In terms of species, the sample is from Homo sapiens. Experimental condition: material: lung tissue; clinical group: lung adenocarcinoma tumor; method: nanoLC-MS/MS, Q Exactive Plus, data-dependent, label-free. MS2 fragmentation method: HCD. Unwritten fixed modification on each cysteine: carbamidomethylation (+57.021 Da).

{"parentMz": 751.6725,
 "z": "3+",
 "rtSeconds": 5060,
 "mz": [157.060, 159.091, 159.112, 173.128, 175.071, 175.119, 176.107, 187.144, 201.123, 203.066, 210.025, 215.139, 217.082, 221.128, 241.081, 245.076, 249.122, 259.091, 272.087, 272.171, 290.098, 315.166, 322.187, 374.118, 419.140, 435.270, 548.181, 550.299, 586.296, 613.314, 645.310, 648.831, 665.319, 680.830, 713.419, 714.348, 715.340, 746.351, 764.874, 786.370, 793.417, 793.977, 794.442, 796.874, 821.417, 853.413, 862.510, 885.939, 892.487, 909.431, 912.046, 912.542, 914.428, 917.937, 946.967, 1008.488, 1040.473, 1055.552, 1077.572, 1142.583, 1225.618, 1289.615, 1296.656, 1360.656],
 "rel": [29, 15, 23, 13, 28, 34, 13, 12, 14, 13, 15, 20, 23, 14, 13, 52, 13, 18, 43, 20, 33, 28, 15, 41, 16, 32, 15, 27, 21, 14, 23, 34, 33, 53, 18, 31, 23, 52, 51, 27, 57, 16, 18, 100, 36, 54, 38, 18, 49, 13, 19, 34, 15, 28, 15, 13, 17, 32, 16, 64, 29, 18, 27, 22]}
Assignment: SSDEELTMAM(+15.99)SYVKDDIFR
ID confidence: 0.99
Formula: C95H149N23O36S2; Error: -0.9 ppm; Backbone bonds with an ion: 17 of 18; Protein match: Sequestosome-1 (SQSTM1, Q13501); Position in protein: 78-96; Species: Homo sapiens; Neutral mass: 2251.996 Da
Ions assigned: {"157.060": "b2-H2O+", "175.071": "b2+", "175.119": "y1+", "187.144": "int. LT-CO", "203.066": "int. SD", "215.139": "int. LT", "217.082": "int. DE-CO", "241.081": "int. EE-H2O", "245.076": "int. DE", "259.091": "int. EE", "272.087": "b3-H2O+", "290.098": "b3+", "322.187": "y2+", "374.118": "int. DEE", "419.140": "b4+", "435.270": "y3+", "548.181": "b5+", "550.299": "y4+", "613.314": "y10-CH4SO++", "645.310": "y10++", "648.831": "y11-CH4SO++", "665.319": "y5+", "680.830": "y11++", "714.348": "y12-CH4SO++", "746.351": "y12++", "764.874": "y13-CH4SO++", "793.417": "y6+", "796.874": "y13++", "821.417": "y14-CH4SO++", "853.413": "y14++", "885.939": "y15-CH4SO++", "892.487": "y7+", "909.431": "y15-NH3++", "917.937": "y15++", "1055.552": "y8+", "1142.583": "y9+", "1225.618": "y10-CH4SO+", "1289.615": "y10+", "1296.656": "y11-CH4SO+", "1360.656": "y11+"}